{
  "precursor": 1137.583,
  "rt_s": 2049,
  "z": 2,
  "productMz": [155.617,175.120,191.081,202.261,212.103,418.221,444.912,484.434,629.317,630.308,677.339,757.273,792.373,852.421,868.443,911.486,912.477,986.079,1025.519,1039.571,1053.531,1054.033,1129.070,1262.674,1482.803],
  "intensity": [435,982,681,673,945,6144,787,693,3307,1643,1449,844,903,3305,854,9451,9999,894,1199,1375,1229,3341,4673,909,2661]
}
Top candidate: APGGASVHN(deam)AMQLKPGKPNGWR (strong, 85%); another sequence or form (very weak, 15%)
Modifications: deamidation on N9
Monoisotopic mass: 2273.1488 Da
Intensity explained: 53%
Bond coverage: 7 of 21
From protein: ADP-ribosylhydrolase ARH1 (ADPRH, P54922)
Species: Homo sapiens
Neutral mass: 2273.151 Da
Residues the ladder does not order: A1-P2, G3-H8, A10-K14, P15-K17, P18-N19, G20-W21
Annotated peaks:
175.120: y1+
212.103: internal-PN
418.221: y3+
629.317: y5+
677.339: b8+
792.373: b9+
911.486: y8+
1053.531: y20++
1129.070: p-NH3++
1482.803: y13+

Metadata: Sample: Homo sapiens. Enzyme used for proteolysis: trypsin. Fragmented using HCD.